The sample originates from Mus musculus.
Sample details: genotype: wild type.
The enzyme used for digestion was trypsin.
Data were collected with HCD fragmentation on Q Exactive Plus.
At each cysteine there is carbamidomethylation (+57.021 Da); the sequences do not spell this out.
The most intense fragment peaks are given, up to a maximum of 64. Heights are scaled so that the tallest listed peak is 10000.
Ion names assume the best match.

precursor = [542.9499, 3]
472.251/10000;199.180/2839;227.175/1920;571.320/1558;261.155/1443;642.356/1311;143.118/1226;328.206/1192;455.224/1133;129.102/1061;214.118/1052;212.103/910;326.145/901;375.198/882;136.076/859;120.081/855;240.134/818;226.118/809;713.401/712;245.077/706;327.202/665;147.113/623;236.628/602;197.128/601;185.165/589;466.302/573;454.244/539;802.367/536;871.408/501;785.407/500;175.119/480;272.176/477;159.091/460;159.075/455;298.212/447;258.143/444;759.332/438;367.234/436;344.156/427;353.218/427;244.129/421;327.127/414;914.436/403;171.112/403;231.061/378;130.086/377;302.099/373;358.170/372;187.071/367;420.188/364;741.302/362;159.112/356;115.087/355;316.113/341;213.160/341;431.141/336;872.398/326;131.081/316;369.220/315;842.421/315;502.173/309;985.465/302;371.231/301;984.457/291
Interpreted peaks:
147.113 y1 +K
261.155 y2 +N
131.081 y2²⁺
375.198 y3 +N
472.251 y4 +P
236.628 y4²⁺
571.320 y5 +V
642.356 y6 +A
227.175 b2 +LI
298.212 b3 +A
785.407 b8
914.436 b9 +E
129.102 y1-H2O
130.086 y1-NH3
244.129 y2-NH3
358.170 y3-NH3
455.224 y4-NH3
367.234 b4-H2O
466.302 b5-H2O
199.180 a2
143.118 int(VA-CO)
159.075 int(AS)
171.112 int(VA)
187.071 int(AD)
197.128 int(VP)
212.103 int(PN)
231.061 int(DD)
240.134 int(ASV-H2O)
245.077 int(DE)
258.143 int(ASV)
302.099 int(ADD)
316.113 int(DEA)
326.145 int(PNN)
371.231 int(IASV)
431.141 int(ADDE)
Proposed sequence: LIASVADDEAAVPNNK (high)
Mods: none
Molecular formula: C69H115N19O26
Precursor mass error: +1.1 ppm
Bonds covered: 10 of 15
Protein match: L-lactate dehydrogenase B chain (Ldhb, P16125)
Precursor neutral mass: 1625.828 Da
Residues whose order the peaks leave open: S4-D8